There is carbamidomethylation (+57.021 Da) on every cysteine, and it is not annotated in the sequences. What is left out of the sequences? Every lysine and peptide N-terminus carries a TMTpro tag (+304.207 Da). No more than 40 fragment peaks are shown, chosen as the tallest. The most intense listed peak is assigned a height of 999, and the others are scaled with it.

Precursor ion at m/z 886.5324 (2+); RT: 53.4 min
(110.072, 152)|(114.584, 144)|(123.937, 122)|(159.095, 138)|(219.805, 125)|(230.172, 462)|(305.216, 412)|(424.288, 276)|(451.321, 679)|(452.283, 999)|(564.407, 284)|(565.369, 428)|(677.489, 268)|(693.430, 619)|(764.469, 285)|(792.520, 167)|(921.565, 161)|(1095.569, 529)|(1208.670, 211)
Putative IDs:
- FLQASEDLLK [99%]
Chemical formula: C69[13C]14H136N14[15N]4O23; Precursor error: +7.1 ppm; Explained intensity: 82%; Backbone bonds with an ion: 9 of 9; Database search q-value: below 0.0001; Observed mass: 1771.050 Da; Order not shown by the fragments: none
Fragment ions:
whole tag	305.216
a1	424.288
y1	451.321
b1	452.283
y2	564.407
b2	565.369
y3	677.489
b3	693.430
b4	764.469
y4	792.520
y5	921.565
b7	1095.569
b8	1208.670

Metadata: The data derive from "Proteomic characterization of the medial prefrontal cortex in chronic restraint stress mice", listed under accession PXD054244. Biological source: Mus musculus. Experimental condition: material: medial prefrontal cortex. The enzyme used for digestion was trypsin. Measured on Orbitrap Fusion Lumos.